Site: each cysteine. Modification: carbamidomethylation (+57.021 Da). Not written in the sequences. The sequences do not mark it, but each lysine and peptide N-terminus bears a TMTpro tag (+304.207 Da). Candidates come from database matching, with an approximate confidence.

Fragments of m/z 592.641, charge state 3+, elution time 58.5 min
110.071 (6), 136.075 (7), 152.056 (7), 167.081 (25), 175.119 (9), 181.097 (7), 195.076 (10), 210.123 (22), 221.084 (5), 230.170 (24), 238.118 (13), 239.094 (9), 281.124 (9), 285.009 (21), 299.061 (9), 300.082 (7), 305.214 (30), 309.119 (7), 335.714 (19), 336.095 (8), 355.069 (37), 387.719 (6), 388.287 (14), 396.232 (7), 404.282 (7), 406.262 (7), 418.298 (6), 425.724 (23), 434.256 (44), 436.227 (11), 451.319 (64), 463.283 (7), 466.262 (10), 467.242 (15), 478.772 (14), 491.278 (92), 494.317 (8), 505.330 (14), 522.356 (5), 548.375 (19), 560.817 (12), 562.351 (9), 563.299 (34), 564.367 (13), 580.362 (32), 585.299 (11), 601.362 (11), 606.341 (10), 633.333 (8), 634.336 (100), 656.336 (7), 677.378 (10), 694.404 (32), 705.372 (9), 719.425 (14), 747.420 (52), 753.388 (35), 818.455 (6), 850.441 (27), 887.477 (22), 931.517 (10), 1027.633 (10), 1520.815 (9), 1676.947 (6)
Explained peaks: 451.319 y1 | 580.362 y2 | 694.404 y3 | 396.232 y4 2+ | 434.256 b1 | 563.299 b2 | 634.336 b3 | 747.420 b4 | 818.455 b5 | 562.351 y2-H2O | 677.378 y3-NH3 | 387.719 y4-NH3 2+ | 931.517 y6-H3PO4 | 466.262 y6-H3PO4 2+ | 887.477 b6-H3PO4 | 406.262 a1 | 606.341 a3 | 719.425 a4 | 336.095 int AS(+79.97)P | 305.214 cleaved tag
First choice: EEAIAS(+79.97)PNEK
Assignment confidence: confident
Runners-up: none in contention
Modified residues: phosphorylation on S6 | Chemical formula: C61[13C]14H125N14[15N]4O28P | Calculated mass: 1774.8999 Da | Matched intensity: 44% | Cleavages seen: 9 of 9 | Protein: Rho GTPase-activating protein 31 (Arhgap31, A6X8Z5) | Observed mass: 1774.901 Da

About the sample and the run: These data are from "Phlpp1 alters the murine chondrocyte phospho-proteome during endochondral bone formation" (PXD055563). Sample organism: Mus musculus. Experimental condition: material: chondrocytes; extract: phosphopeptide enriched (Fe-NTA); fraction: 08. Digested with trypsin. Instrument for these spectra: Orbitrap Fusion Lumos.